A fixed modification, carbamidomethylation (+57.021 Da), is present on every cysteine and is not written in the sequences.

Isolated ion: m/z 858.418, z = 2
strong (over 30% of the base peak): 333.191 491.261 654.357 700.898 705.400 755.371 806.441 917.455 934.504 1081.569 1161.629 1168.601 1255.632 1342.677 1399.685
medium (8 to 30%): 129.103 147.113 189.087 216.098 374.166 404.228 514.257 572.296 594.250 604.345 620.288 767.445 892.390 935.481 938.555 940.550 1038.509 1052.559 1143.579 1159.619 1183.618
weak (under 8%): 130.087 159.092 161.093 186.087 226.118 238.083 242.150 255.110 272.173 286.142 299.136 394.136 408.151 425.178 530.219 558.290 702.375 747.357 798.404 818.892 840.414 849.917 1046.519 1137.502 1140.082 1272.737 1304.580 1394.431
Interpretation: TSQGSSSFQTTLSAWK
Estimated confidence: firm, 99%
Modified residues: none
Explained intensity: 58%
Identified fragments:
147.113  y1
333.191  y2
404.228  y3
491.261  y4
604.345  y5
705.400  y6
806.441  y7
934.504  y8
1081.569  y9
1168.601  y10
1255.632  y11
1342.677  y12
1399.685  y13
189.087  b2
374.166  b4
129.103  y1-H2O
130.087  y1-NH3
755.371  y14-H2O++
299.136  b3-H2O
530.219  b6-H2O
161.093  a2
186.087  internal-QG
216.098  internal-SQ
159.092  imm. W

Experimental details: Sample species: Homo sapiens. Experimental condition: strain: U2OS; treatment: hydroxyurea; time: 24 h; extract: His10-SUMO-2 conjugate purification (denaturing). Proteins were subjected to digestion with trypsin. The fragmentation method was HCD.